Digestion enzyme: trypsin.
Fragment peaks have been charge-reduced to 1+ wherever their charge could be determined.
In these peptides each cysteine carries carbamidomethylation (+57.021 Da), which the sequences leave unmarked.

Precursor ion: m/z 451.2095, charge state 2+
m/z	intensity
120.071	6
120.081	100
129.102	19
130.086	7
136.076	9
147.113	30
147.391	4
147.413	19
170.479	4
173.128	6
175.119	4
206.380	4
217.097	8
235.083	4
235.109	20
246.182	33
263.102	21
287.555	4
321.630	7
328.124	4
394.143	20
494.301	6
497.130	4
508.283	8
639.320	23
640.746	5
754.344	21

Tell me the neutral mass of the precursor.
First m/z − 1.00728, then × 2: 900.404 Da.

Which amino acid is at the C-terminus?
K = lysine.

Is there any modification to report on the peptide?
Yes. Mods: deamidation on N2.

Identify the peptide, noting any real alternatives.
* FN(deam)MFDVK, probability 0.99

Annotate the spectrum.
Imm-F = 120.081, y1-H2O = 129.102, y1-NH3 = 130.086, y1 = 147.113, a2 = 235.109, y2 = 246.182, b2 = 263.102, b3 = 394.143, y4 = 508.283, y5 = 639.320, y6 = 754.344

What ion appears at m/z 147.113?
m/z 147.113 is due to y1, that is, the last residue (K), charge 1+.

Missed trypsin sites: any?
Count: 0.

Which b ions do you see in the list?
b2 and b3.